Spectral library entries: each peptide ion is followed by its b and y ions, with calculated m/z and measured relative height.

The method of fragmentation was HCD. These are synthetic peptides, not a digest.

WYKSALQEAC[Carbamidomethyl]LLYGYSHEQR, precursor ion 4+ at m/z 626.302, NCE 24
#1 713.333 (100) = y11++
#2 748.851 (57) = y12++
#3 633.317 (56) = y10++
#4 576.775 (55) = y9++
#5 520.233 (53) = y8++
#6 813.372 (47) = y13++
#7 877.402 (25) = y14++
#8 503.753 (24) = b8++
#9 438.702 (23) = y7++
#10 718.353 (22) = y18+++
#11 876.396 (19) = y7
#12 539.272 (19) = b9++
#13 772.707 (17) = y19+++
#14 439.232 (16) = b7++
#15 1039.459 (15) = y8
#16 656.311 (15) = y5
#17 619.287 (11) = b10++
#18 499.570 (11) = y12+++
#19 303.178 (11) = y2
#20 569.279 (11) = y4
#21 585.270 (10) = y14+++
#22 350.150 (9) = b2
#23 636.314 (8) = b5
#24 375.203 (8) = b6++
#25 732.371 (8) = b12++
#26 475.891 (7) = y11+++
#27 819.374 (7) = y6
#28 1152.543 (6) = y9
#29 565.277 (6) = b4

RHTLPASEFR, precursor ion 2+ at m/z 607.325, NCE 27
#1 322.187 (100) = y2
#2 892.464 (81) = b8
#3 1057.542 (43) = y9
#4 175.119 (24) = y1
#5 1039.532 (14) = b9
#6 920.484 (14) = y8
#7 529.275 (13) = y9++
#8 508.299 (9) = b4
#9 706.352 (8) = y6
#10 520.270 (8) = b9++
#11 763.421 (6) = b7
#12 446.735 (5) = b8++

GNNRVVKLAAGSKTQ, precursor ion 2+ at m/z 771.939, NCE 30
#1 147.076 (100) = y1
#2 648.381 (40) = b13++
#3 698.905 (31) = b14++
#4 640.353 (10) = b6
#5 1023.606 (9) = b10
#6 768.448 (8) = b7
#7 952.569 (7) = b9
#8 1080.627 (7) = b11
#9 881.532 (7) = b8
#10 520.273 (6) = y5
#11 662.347 (6) = y7
#12 376.219 (5) = y3
#13 591.310 (5) = y6
#14 248.124 (4) = y2
#15 903.526 (4) = y9
#16 775.431 (4) = y8

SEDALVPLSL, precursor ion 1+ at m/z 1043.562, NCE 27
#1 429.271 (100) = y4
#2 615.298 (39) = b6
#3 516.230 (33) = b5
#4 403.146 (8) = b4
#5 528.339 (8) = y5
#6 825.435 (5) = b8